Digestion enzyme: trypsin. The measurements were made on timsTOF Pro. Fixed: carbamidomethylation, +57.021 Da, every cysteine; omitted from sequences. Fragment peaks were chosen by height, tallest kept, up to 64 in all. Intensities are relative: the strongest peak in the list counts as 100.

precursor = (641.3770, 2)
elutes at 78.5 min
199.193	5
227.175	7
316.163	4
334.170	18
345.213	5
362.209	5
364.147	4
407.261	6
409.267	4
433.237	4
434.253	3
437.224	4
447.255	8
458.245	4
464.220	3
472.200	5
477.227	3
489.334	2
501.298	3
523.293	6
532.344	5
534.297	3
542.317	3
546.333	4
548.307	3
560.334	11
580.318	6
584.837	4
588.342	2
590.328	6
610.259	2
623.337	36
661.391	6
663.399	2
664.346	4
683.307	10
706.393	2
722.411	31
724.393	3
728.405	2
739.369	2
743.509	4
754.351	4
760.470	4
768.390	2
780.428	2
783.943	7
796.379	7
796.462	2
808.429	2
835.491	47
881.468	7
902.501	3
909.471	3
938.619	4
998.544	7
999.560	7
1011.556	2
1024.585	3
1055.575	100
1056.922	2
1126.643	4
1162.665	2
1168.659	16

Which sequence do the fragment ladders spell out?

The precursor sits at m/z 641.3770 with charge 2+, so the neutral mass is 1280.739 Da.

y-ion ladder, read starting at the C-terminus, from H2O plus a proton (19.018):
y? 407.261: +388.243 = an unresolved gap
y? 623.337: +216.076 = possibly D + T, or E + S
y? 722.411: +99.074 = V
y? 835.491: +113.080 = L/I
y? 998.544: +163.053 = Y
y? 1055.575: +57.031 = G
y? 1168.659: +113.084 = L/I
MH+ exceeds the last y ion by 113.09, corresponding to L/I

For the b series, read from the N-terminus and start from a proton (1.007):
b2 227.175: +226.168 = maybe L/I + L/I
b4 447.255: +220.080 = possibly G + Y
b5 560.334: +113.079 = L/I
b7 760.470: +200.136 = possibly L/I + S, or T + V

Between the cleavages of b 760.470 and y 623.337, by the precursor mass: 101.05 = T
Between the cleavages of b 760.470 and y 407.261, by the precursor mass: 115.02 = D

Partial sequence: LLGYLVTD<gap 388.243>. Mass does not tell L from I, so L stands for either.

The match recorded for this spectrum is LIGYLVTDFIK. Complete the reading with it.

FIK accounts for the 388.243 gap (calc. 388.247).
The peptide's calculated mass is 1280.738 Da.

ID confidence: 99%
Ions assigned:
ion	m/z
b2	227.175
internal TDF	364.147
y3	407.261
b4	447.255
b5	560.334
y10(2+)	584.837
y5	623.337
y6	722.411
b7	760.470
y7	835.491
y8	998.544
y9	1055.575
y10	1168.659